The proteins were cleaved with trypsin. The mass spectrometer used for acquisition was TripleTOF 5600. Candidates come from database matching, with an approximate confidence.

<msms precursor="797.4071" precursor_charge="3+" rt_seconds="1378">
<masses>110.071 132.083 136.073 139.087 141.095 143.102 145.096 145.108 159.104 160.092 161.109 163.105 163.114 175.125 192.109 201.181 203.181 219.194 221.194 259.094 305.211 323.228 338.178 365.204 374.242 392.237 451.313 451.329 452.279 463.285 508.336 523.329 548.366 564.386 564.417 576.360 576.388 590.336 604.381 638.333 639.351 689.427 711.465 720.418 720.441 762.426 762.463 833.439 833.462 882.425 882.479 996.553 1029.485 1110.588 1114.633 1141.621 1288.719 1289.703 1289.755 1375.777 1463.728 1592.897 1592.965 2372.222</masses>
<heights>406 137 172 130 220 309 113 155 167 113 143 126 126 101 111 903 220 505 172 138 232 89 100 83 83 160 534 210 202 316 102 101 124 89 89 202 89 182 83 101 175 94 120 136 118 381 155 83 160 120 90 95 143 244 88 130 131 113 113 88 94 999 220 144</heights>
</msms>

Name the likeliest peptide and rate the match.
[+304.2054]-SAIADAYNHTDSEFLK[+304.2054] 0.99

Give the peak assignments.
451.313  y1
711.465  y3
392.237  b1
463.285  b2
576.360  b3
762.426  b5
833.462  b6
1110.588  b8
1463.728  b11
548.366  a3
110.071  imm H
136.073  imm Y
305.211  whole tag

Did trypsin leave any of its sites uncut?
The peptide contains none.

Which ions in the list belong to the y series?
y1 and y3.

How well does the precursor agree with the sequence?
Using the theoretical m/z of 797.4198, one obtains an error of -15.9 ppm.